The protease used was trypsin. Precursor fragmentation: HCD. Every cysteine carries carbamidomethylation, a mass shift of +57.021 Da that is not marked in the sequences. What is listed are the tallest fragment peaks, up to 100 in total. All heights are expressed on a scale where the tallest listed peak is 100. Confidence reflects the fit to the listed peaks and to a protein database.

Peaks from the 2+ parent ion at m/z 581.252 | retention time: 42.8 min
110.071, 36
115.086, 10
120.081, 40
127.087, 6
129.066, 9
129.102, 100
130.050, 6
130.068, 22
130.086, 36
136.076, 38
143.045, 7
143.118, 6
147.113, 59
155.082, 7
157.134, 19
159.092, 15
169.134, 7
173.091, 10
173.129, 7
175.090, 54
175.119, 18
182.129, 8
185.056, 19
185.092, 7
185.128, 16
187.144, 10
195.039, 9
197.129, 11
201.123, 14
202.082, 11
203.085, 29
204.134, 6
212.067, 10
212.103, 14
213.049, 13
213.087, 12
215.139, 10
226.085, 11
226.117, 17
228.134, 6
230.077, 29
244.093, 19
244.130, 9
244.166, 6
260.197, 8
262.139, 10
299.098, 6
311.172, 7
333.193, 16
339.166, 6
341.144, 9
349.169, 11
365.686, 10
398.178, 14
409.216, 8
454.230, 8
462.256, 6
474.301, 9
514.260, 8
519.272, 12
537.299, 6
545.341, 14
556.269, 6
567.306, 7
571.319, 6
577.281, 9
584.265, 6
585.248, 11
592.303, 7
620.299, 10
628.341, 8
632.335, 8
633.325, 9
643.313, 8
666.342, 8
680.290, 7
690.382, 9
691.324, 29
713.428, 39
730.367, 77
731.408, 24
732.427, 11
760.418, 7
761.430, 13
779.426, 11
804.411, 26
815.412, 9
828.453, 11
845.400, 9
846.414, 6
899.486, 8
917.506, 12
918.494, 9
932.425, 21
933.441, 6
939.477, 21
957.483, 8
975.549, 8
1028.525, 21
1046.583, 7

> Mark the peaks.
147.113 y1 +K, 333.193 y2 +W, 519.272 y3 +W, 730.367 y5 +PN, 365.686 y5^2+, 845.400 y6 +D, 932.425 y7 +S, 230.077 b2 +DN, 129.102 y1-H2O, 130.086 y1-NH3, 212.067 b2-H2O, 213.049 b2-NH3, 299.098 b3-H2O, 202.082 a2, 584.265 PNWW internal, 159.092 W immonium

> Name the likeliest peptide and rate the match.
1. DNSDPNWWK (prob. 99%)

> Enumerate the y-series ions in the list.
y1, y2, y3, y5, y6 and y7.